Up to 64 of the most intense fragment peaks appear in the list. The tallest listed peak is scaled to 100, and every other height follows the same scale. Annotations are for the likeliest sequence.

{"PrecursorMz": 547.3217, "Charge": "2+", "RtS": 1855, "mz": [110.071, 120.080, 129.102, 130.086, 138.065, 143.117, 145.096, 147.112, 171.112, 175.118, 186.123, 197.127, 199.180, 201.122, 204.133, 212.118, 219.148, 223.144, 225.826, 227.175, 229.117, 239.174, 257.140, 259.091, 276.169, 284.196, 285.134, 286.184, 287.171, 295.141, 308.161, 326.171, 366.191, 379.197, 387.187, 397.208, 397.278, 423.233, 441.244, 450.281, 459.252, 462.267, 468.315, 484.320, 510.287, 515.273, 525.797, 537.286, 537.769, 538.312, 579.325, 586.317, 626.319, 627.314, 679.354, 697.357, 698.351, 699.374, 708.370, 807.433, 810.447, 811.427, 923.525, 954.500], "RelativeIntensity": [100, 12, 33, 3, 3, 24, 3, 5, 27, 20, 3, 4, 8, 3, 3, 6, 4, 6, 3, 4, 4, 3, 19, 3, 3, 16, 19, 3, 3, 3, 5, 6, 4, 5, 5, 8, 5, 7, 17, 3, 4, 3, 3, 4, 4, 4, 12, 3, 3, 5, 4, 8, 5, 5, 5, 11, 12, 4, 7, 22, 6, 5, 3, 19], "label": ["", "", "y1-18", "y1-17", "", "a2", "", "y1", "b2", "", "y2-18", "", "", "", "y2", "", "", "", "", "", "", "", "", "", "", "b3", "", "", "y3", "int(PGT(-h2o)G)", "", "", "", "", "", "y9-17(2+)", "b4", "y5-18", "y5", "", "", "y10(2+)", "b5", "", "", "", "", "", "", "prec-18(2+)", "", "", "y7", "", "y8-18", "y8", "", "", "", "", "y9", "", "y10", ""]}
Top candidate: AVLIAGQPGT(-h2o)GK
Confidence: highly likely, 90%
Not ruled out: none
Formula: C49H84N14O14
Theoretical neutral mass: 1092.6291 Da
Intensity explained: 34%
Bond coverage: 8 of 11
Protein: RuvB-like 2 (RUVBL2, Q9Y230)
Protein positions: 72-83
Species: Homo sapiens
Precursor neutral mass: 1092.629 Da
Residues the ladder does not order: A1-V2, G6-Q7, P8-G9

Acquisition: Source species: Homo sapiens. Structural study of the recombinant 13-subunit human PBAF chromatin remodeling complex bound to an in vitro acetylated nucleosome in the ADP-BeF3 state. Cross-linking mass spectrometry of the PBAF-nucleosome complex supported cryo-EM model building; the three runs are repeat injections of one cross-linked sample. Conditions of this sample: strain: Expi293F; material: purified recombinant PBAF complex bound to acetylated nucleosome; treatment: DSS cross-linking with ADP-BeF3. The digestion used trypsin. Instrument and fragmentation method: Q Exactive, HCD.